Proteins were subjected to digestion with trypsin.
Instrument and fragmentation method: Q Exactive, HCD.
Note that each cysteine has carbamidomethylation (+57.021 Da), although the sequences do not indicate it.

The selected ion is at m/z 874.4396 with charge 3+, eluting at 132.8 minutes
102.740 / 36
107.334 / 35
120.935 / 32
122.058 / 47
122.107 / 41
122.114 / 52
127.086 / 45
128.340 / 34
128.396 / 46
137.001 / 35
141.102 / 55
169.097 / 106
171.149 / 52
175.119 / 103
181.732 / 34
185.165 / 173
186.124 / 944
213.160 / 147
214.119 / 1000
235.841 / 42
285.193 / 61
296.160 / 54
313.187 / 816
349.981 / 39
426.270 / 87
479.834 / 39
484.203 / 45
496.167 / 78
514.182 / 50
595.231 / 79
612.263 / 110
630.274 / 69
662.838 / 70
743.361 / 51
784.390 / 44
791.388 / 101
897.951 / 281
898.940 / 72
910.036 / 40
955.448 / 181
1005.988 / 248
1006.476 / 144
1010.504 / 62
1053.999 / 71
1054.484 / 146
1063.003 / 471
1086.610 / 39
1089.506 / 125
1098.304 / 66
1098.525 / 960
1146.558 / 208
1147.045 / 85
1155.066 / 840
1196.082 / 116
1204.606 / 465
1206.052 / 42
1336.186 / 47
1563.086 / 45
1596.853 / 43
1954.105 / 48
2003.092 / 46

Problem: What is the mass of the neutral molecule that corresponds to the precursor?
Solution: 2620.297 Da, found by subtracting 1.00728 from the m/z and multiplying the difference by 3.

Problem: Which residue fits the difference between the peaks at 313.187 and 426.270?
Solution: The residue mass of leucine or isoleucine (L/I) is 113.084, which matches the gap of 113.083.

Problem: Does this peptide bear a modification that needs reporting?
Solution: The answer is no.

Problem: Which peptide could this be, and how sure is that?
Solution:
1. NVVIANTDNVQEASRPEEGFYIR	near certain

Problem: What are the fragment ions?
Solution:
175.119	y1
185.165	int(VI-CO)
186.124	a2
213.160	int(VI)
214.119	b2
285.193	a3
296.160	b3-NH3
313.187	b3
426.270	b4
662.838	y11++
784.390	y6
791.388	y13++
897.951	y15++
955.448	y16++
1005.988	y17++
1010.504	y8
1053.999	y18-H2O++
1054.484	y18-NH3++
1063.003	y18++
1089.506	y19-H2O++
1098.525	y19++
1146.558	y20-NH3++
1155.066	y20++
1196.082	y21-NH3++
1204.606	y21++